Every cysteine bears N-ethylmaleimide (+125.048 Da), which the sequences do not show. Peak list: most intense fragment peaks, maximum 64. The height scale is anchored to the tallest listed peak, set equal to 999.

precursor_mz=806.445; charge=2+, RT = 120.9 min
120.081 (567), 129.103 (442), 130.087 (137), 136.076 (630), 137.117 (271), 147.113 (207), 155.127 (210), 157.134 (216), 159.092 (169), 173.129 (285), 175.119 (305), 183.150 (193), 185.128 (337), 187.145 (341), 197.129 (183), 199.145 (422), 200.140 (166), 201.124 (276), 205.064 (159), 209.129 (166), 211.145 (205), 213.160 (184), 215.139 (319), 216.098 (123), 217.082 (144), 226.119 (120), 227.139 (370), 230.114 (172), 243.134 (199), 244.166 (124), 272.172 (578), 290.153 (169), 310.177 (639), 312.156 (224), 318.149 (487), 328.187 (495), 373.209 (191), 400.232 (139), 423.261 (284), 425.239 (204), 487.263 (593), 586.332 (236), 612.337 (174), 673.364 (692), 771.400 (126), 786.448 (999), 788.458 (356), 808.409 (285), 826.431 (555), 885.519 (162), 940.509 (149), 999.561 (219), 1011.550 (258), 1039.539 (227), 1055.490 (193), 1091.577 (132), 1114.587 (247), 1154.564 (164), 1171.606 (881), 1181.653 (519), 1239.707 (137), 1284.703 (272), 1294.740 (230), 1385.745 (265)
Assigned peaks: [(175.119, "y(1) +R"), (272.172, "y(2) +P"), (400.232, "y(3) +Q"), (487.263, "y(4) +S"), (586.332, "y(5) +V"), (673.364, "y(6) +S"), (786.448, "y(7) +L"), (885.519, "y(8) +V"), (999.561, "y(9) +N"), (1114.587, "y(10) +D"), (1171.606, "y(11) +G"), (1284.703, "y(12) +L"), (1385.745, "y(13) +T"), (227.139, "b(2) +[Acetyl]-AL"), (328.187, "b(3) +T"), (826.431, "b(8)"), (209.129, "b(2)-H2O"), (310.177, "b(3)-H2O"), (423.261, "b(4)-H2O"), (199.145, "a(2)"), (173.129, "LS-CO internal"), (187.145, "LT-CO internal"), (197.129, "LT-H2O internal"), (201.124, "LS internal"), (213.160, "VL internal"), (215.139, "LT internal"), (216.098, "SQ internal"), (226.119, "QP internal")]
Sequences that fit:
1. [Acetyl]-ALTLGDNVLSVSQPR (high)
Modified residues: acetylation on the N-terminus; Elemental formula: C69H118N20O24; Share of listed intensity explained: 54%; Bond coverage: 13 of 14; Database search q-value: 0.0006; Protein's organism: Drosophila melanogaster; Precursor neutral mass: 1610.875 Da; Order not shown by the fragments: A1-L2

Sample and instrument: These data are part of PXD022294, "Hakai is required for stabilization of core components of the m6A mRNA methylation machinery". The origin of the sample is Drosophila melanogaster. Experimental condition: strain: S2R+; material: cells; silac mix: Hakai knockdown (heavy) vs lacZ control knockdown (light), forward. The digest was prepared with trypsin. The instrument in this experiment was Q Exactive Plus; ions were fragmented by HCD.